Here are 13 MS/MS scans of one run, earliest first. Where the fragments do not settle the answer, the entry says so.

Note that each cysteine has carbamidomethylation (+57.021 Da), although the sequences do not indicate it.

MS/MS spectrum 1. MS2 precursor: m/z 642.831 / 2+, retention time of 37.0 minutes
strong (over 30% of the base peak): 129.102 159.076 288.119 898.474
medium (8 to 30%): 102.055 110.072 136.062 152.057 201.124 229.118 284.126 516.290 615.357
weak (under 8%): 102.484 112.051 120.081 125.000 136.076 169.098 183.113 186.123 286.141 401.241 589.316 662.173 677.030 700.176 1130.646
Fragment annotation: 516.29 y(5), 615.36 y(6) +V, 898.47 y(9) +PAD, 159.08 b(2) +TG, 288.12 b(3) +E, 169.10 PA internal, 201.12 EV-CO internal, 229.12 EV internal, 284.13 PAD internal, 286.14 GEV internal, 102.06 immonium E
First choice: TGEVPADVAAQAR [0.90]

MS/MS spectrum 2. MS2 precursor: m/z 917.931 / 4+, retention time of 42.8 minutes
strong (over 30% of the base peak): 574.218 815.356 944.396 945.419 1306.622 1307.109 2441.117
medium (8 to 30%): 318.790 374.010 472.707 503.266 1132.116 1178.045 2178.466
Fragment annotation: 1178.05 y(19)(2+), 1306.62 y(22)(2+) +AVS, 574.22 b(5), 815.36 b(7) +IQ, 944.40 b(8) +E
First choice: M[+15.9949]PEEAIQEIAVSSSEEQEQHHHQNEVQQRPK [0.60]

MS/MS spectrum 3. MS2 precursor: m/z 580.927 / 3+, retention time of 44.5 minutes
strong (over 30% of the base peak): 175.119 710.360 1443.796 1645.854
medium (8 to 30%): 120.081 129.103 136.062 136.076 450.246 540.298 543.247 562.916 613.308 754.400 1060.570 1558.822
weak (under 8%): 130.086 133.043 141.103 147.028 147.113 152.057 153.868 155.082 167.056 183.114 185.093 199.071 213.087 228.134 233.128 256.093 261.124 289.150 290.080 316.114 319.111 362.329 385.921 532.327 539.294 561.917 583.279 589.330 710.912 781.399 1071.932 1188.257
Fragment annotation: 175.12 y(1) +R, 450.25 y(3) +FQ, 613.31 y(4) +Y, 710.36 y(5) +P, 781.40 y(6) +A, 228.13 b(2) +LN, 316.11 EAD internal, 120.08 immonium F, 133.04 immonium C(cam), 136.08 immonium Y
First choice: LNEADCEQAPYFQR [0.99]

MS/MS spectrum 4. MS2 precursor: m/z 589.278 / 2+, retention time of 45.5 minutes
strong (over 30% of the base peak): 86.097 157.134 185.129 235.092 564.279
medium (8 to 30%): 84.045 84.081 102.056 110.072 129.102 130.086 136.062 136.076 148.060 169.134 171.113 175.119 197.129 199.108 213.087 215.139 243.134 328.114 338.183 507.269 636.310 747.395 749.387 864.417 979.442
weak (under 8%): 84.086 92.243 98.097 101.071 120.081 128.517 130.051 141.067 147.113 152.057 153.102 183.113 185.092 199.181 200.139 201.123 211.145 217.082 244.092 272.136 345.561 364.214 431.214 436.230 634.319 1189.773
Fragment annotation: 175.12 y(1) +R, 436.23 y(3) +FN, 507.27 y(4) +A, 636.31 y(5) +E, 749.39 y(6) +L, 864.42 y(7) +D, 979.44 y(8) +D, 199.11 b(2) +TP, 272.14 y(2)-NH3, 171.11 a(2), 328.11 PDD internal, 84.05 immonium E-H2O, 86.10 immonium L/I, 102.06 immonium E, 120.08 immonium F
First choice: TPDDLEAFNR [0.99]

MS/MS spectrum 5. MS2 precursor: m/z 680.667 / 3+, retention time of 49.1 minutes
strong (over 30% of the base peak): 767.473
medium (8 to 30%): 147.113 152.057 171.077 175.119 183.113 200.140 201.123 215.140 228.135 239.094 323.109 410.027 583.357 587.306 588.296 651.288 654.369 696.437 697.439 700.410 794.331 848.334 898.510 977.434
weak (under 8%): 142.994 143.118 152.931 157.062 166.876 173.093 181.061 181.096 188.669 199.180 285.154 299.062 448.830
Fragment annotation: 175.12 y(1) +R, 651.29 y(5), 583.36 b(5), 696.44 b(6) +L, 767.47 b(7) +A, 898.51 b(8) +M
First choice: VRDVILAMTSSTDSQM[+15.9949]NR [0.90]

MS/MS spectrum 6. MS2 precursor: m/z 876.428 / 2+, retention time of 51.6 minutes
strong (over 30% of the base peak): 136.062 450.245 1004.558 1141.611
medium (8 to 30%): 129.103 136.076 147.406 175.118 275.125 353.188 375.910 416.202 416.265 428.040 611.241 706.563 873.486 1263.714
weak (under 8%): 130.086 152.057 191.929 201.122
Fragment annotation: 175.12 y(1) +R, 450.25 y(3) +FQ, 1004.56 y(8), 1141.61 y(9) +H, 611.24 b(6), 275.13 HH internal
First choice: DDSGVHHLNVLDFQR [0.90]

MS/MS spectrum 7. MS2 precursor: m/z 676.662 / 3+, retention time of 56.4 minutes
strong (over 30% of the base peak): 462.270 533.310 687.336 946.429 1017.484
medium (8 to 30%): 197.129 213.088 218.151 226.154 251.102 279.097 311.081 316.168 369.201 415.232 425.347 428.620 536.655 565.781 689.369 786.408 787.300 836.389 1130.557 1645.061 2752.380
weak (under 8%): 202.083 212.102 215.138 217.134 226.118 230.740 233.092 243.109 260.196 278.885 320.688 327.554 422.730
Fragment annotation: 369.20 y(3) +HGR, 687.34 y(6) +GNF, 786.41 y(7) +V, 946.43 y(8) +C, 1017.48 y(9) +A, 1130.56 y(10) +I, 565.78 y(10)(2+), 243.11 NQ internal
First choice: GVADNQAEIIACVGNFHGR [0.90]

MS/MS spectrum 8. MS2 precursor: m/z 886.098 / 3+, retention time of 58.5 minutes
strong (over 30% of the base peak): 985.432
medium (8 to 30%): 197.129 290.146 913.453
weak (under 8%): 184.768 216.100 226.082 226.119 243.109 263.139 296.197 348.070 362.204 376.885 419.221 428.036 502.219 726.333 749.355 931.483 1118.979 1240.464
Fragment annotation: 290.15 y(2) +DR, 502.22 y(4) +PD, 985.43 y(9), 243.11 b(2) +NQ, 913.45 b(8), 226.08 b(2)-NH3, 197.13 PV internal, 226.12 QP internal, 263.14 VY internal, 296.20 PVV internal, 362.20 VVY internal
First choice: NQCVQLGIPVVYTAQPGSQNPDDR [0.60]

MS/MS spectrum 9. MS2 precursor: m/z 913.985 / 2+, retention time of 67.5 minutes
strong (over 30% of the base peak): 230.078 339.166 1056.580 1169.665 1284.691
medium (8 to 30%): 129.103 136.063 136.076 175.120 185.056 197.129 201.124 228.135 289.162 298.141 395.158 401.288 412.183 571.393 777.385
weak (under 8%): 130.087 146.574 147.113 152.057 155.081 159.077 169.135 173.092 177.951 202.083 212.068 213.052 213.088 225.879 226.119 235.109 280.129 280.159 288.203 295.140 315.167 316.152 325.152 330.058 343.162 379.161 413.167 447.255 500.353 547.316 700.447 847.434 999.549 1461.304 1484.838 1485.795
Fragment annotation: 175.12 y(1) +R, 288.20 y(2) +L, 401.29 y(3) +I, 500.35 y(4) +V, 571.39 y(5) +A, 1056.58 y(10), 1169.67 y(11) +L, 1284.69 y(12) +D, 230.08 b(2) +DN, 343.16 b(3) +I, 212.07 b(2)-H2O, 213.05 b(2)-NH3, 325.15 b(3)-H2O, 412.18 b(4)-H2O, 413.17 b(4)-NH3, 202.08 a(2), 315.17 a(3), 201.12 IS internal, 228.14 NI internal, 298.14 SLD-H2O internal, 316.15 SLD internal
First choice: DNISLDLGNNAEAVILR [0.99]

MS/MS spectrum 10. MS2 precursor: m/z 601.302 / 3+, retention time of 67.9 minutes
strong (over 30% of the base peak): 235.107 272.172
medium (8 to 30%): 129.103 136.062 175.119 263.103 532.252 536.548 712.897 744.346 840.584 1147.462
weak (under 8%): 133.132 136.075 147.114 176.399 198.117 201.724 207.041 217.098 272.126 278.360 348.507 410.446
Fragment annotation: 175.12 y(1) +R, 272.17 y(2) +P, 532.25 y(4) +ME, 744.35 y(6) +PD, 712.90 y(12)(2+), 263.10 b(2) +DF, 235.11 a(2)
First choice: DFDALNILRPDMEPR [0.90]

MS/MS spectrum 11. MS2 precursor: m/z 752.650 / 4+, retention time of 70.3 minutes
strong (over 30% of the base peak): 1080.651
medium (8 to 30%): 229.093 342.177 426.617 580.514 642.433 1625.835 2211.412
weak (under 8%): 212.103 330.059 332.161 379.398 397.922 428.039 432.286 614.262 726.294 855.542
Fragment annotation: 642.43 y(5), 855.54 y(7) +NV, 1080.65 y(9) +PQ, 229.09 b(2) +NN, 342.18 b(3) +I
First choice: NNILSQASQAM[+15.9949]LAQANQQPQNVLQLLR [0.60]

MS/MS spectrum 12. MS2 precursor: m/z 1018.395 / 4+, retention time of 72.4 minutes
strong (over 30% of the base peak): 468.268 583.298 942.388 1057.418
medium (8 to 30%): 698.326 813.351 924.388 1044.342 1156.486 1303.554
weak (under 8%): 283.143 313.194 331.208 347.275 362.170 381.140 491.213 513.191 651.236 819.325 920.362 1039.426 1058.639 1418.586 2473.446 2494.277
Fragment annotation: 468.27 y(4), 583.30 y(5) +D, 698.33 y(6) +D, 813.35 y(7) +D, 942.39 y(8) +E, 1057.42 y(9) +D, 1156.49 y(10) +V, 1303.55 y(11) +F, 1418.59 y(12) +D, 362.17 b(3) +FDV, 491.21 b(4) +E, 283.14 y(5)-H2O(2+), 924.39 y(8)-H2O, 513.19 PNGED internal
First choice: FDVEYDGWGTYFEDPNGEDGDDEDFVDEDDDGVRH [0.90]

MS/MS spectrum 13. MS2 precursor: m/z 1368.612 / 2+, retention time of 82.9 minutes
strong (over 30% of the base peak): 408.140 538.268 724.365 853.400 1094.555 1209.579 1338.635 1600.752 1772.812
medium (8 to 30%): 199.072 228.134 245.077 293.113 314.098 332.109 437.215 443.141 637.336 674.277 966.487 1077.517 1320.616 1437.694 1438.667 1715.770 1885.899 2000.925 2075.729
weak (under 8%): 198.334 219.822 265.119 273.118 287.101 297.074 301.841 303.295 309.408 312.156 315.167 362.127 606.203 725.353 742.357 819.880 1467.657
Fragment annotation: 437.22 y(3) +FDR, 538.27 y(4) +T, 637.34 y(5) +V, 724.37 y(6) +S, 853.40 y(7) +E, 966.49 y(8) +I, 1094.56 y(9) +Q, 1209.58 y(10) +D, 1338.64 y(11) +E, 1437.69 y(12) +V, 1600.75 y(13) +Y, 1715.77 y(14) +D, 1772.81 y(15) +G, 1885.90 y(16) +L, 293.11 b(2) +YE, 408.14 b(3) +D, 273.12 y(2)-NH3, 1077.52 y(9)-NH3, 1320.62 y(11)-H2O, 606.20 b(5)-H2O, 265.12 a(2), 228.13 LN internal, 245.08 ED internal, 314.10 DES-H2O internal, 315.17 SLN internal, 332.11 DES internal
First choice: YEDESLNLGDYVEDQIESVTFDR [0.99]

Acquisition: Proteins were cut into peptides with trypsin.